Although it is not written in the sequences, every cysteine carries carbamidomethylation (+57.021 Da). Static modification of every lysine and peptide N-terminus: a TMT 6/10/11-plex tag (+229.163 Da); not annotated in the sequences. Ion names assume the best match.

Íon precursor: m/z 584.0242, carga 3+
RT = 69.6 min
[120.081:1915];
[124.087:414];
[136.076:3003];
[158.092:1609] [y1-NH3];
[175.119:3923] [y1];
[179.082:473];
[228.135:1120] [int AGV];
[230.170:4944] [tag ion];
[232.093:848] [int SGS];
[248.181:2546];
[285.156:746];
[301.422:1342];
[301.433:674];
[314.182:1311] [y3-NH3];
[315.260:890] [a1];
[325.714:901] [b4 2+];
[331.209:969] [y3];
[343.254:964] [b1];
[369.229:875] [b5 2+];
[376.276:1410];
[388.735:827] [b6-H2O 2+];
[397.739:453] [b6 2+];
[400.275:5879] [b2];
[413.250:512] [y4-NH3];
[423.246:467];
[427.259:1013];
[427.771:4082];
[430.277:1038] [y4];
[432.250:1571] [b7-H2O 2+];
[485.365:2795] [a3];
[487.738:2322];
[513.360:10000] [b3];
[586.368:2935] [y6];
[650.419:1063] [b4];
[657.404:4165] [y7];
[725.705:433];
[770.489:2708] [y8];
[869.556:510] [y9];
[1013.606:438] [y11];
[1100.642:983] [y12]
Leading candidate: IGIHSGSVLAGVVGVR, 99%
Mods: only the fixed ones; Intensity explained: 72%; Protein's organism: Mus musculus; Measured neutral mass: 1749.051 Da; Order taken from the database: G11-V12, G14-V15

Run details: The sample was sourced from Mus musculus. The sample: run type: fraction series; material: hippocampus; time: 12 months of age; extract: RIPA-insoluble fraction (8 M urea, 2% SDS); tmt mix: wild type and N40K transgenic; fraction: 33. The proteins underwent trypsin digestion. These are HCD spectra acquired on Q Exactive HF.